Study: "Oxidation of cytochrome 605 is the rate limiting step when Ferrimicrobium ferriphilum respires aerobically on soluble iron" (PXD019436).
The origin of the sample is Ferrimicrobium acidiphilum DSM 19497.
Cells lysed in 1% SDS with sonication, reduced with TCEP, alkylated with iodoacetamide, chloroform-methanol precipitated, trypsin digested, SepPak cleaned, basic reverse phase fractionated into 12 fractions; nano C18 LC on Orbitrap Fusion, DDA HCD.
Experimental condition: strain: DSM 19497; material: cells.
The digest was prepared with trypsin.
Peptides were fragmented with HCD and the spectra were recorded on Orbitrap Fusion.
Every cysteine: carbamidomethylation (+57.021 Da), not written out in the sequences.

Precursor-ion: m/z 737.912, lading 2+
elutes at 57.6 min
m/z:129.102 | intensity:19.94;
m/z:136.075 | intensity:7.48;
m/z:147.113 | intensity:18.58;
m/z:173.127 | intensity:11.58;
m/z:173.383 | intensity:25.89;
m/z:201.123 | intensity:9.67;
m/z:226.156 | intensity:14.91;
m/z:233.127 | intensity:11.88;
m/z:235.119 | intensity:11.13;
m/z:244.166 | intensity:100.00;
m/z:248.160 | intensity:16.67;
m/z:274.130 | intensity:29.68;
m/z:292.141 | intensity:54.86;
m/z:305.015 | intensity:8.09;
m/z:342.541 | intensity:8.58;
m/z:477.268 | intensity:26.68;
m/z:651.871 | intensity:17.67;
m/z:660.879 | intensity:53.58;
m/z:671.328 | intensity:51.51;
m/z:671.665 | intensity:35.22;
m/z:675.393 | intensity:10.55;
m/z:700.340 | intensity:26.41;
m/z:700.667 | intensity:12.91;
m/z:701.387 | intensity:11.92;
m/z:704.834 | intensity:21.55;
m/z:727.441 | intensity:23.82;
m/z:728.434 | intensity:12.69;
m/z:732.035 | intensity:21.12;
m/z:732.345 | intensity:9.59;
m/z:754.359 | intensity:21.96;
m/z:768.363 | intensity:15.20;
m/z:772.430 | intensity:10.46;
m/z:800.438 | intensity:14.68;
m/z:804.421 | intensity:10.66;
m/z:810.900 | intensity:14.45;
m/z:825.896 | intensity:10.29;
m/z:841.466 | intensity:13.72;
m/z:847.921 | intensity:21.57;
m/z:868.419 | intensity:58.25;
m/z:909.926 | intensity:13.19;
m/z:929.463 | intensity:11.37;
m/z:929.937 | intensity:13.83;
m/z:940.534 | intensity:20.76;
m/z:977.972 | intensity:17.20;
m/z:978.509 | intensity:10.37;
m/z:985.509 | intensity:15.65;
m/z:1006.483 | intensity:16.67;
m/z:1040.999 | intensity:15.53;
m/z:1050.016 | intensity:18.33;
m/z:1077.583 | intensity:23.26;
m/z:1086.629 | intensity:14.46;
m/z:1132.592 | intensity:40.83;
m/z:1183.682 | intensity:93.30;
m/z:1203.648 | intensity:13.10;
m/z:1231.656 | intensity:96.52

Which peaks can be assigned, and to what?
y1-H2O = 129.102 | y1 = 147.113 | y2-H2O = 226.156 | int PH = 235.119 | y2 = 244.166 | b3-H2O = 274.130 | b3 = 292.141 | y13²⁺ = 660.879 | b8 = 800.438 | b11 = 985.509 | y11 = 1086.629 | b12 = 1132.592 | y12 = 1183.682 | b13 = 1231.656

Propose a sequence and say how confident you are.
GPHPIQGIGAGFVPK
Conf.: very strong, 99%

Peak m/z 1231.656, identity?
The peak at m/z 1231.656 belongs to b13, i.e. the first 13 residues (GPHPIQGIGAGFV), charge 1+.

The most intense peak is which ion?
The peak at m/z 244.166 is y2: the last 2 residues (PK), charge 1+.

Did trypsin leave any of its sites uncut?
Zero.